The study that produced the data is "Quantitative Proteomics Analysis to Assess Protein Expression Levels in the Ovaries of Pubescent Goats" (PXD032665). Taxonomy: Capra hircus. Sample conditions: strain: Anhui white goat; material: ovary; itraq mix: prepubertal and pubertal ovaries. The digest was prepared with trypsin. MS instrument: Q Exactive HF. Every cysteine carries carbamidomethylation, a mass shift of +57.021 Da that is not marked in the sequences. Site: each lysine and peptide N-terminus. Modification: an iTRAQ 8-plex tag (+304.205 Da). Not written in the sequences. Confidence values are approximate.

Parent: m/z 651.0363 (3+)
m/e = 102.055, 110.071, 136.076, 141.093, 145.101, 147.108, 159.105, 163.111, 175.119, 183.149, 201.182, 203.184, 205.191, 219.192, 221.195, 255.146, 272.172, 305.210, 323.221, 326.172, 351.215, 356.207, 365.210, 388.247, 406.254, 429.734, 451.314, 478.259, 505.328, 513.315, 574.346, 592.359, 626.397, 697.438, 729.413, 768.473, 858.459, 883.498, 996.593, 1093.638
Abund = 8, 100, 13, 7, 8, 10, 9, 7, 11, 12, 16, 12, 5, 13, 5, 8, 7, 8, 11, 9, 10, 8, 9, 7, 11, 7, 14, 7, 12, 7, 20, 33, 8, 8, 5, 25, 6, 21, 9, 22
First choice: TVSHEPLDAALLQPR
Confidence: 0.99
Modifications: only the fixed ones | Molecular formula: C79[13C]7H143N24[15N]O26 | Calculated mass: 1950.0841 Da | Bonds covered: 13 of 14 | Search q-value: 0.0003 | Taxon: Capra hircus | Precursor neutral mass: 1950.087 Da | Residues the ladder does not order: L12-Q13
Identified fragments: {"E immonium": 102.055, "H immonium": 110.071, "y1": 175.119, "y2-NH3": 255.146, "y2": 272.172, "intact tag": 305.210, "internal-PLD": 326.172, "b4-H2O^2": 356.207, "b4^2": 365.210, "b1": 406.254, "b5^2": 429.734, "b6^2": 478.259, "b2": 505.328, "y4": 513.315, "b3-H2O": 574.346, "b3": 592.359, "y5": 626.397, "y6": 697.438, "b4": 729.413, "y7": 768.473, "b5": 858.459, "y8": 883.498, "y9": 996.593, "y10": 1093.638}